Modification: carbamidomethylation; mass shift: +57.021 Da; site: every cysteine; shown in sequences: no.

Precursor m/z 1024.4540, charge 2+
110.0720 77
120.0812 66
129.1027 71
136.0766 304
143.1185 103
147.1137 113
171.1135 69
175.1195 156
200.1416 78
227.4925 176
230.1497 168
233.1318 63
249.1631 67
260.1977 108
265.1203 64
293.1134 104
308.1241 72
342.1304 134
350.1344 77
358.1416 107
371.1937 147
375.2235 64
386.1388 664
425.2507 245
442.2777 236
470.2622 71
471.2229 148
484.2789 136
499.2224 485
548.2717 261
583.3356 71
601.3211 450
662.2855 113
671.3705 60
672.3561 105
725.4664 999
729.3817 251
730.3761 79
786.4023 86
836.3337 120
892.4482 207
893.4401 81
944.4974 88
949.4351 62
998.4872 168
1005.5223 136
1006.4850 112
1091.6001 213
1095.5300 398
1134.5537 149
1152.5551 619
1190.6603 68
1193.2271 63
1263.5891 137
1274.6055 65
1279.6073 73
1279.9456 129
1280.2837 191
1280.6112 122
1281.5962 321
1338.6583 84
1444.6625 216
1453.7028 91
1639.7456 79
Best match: SGYTGEDGFELYGAPEDIK
Probability: 99%
Other candidates: none in contention
Mods: none
Elemental formula: C91H130N20O34
Monoisotopic mass: 2046.9058 Da
Share of listed intensity explained: 23%
Neutral mass: 2046.893 Da
Order not fixed by the main ion series: S1-Y3, G5-E6, G8-F9, P15-E16
Fragment annotation:
147.1137  y1
260.1977  y2
375.2235  y3
601.3211  y5
672.3561  y6
729.3817  y7
892.4482  y8
1005.5223  y9
1134.5537  y10
1338.6583  y12
1453.7028  y13
1639.7456  y15
308.1241  b3
129.1027  y1-H2O
342.1304  int PED
120.0812  F immonium
136.0766  Y immonium

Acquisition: Peptides were generated by digestion with trypsin. Run on Q Exactive HF, fragmented with HCD.